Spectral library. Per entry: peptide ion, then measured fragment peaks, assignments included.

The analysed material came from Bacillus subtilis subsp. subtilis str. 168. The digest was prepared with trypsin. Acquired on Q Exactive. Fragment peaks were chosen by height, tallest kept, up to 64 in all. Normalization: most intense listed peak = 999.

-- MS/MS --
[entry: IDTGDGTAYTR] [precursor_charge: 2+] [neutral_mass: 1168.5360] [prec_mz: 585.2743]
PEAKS
  Peak: 183.113 / 225
  Peak: 201.123 / 515 (a2)
  Peak: 210.474 / 416
  Peak: 224.039 / 119
  Peak: 229.118 / 689 (b2)
  Peak: 253.562 / 89
  Peak: 276.167 / 164 (y2)
  Peak: 416.017 / 280
  Peak: 439.230 / 180 (y3)
  Peak: 510.264 / 263 (y4)
  Peak: 611.312 / 102 (y5)
  Peak: 650.326 / 96 (y6-H2O)
  Peak: 668.338 / 707 (y6)
  Peak: 783.361 / 273 (y7)
  Peak: 840.383 / 756 (y8)
  Peak: 937.809 / 91
  Peak: 941.432 / 999 (y9)
  Peak: 1056.458 / 599 (y10)
Certainty: 0.99

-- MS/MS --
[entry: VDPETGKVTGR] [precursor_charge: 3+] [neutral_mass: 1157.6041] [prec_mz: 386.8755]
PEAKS
  Peak: 110.072 / 140
  Peak: 129.103 / 699
  Peak: 143.118 / 413
  Peak: 158.093 / 107 (y1-NH3)
  Peak: 169.097 / 931
  Peak: 171.113 / 93
  Peak: 175.119 / 999 (y1)
  Peak: 183.149 / 212
  Peak: 185.092 / 138 (int(DP-CO))
  Peak: 186.124 / 161 (int(GK))
  Peak: 187.108 / 788 (a2)
  Peak: 195.088 / 108
  Peak: 199.108 / 814 (int(PE-CO))
  Peak: 211.708 / 413
  Peak: 213.087 / 103 (int(DP))
  Peak: 215.102 / 430 (b2)
  Peak: 225.099 / 127
  Peak: 227.103 / 638 (int(PE))
  Peak: 232.142 / 136 (y2)
  Peak: 237.036 / 63
  Peak: 302.042 / 66
  Peak: 328.150 / 99 (int(PET))
  Peak: 333.187 / 525 (y3)
  Peak: 368.248 / 182
  Peak: 369.235 / 202
  Peak: 410.177 / 110
  Peak: 432.257 / 650 (y4)
  Peak: 472.764 / 86 (y9^2+)
  Peak: 568.378 / 79
  Peak: 598.343 / 67
  Peak: 617.372 / 484 (y6)
  Peak: 699.958 / 73
  Peak: 706.975 / 76
  Peak: 718.423 / 926 (y7)
  Peak: 847.466 / 373 (y8)
Certainty: 0.99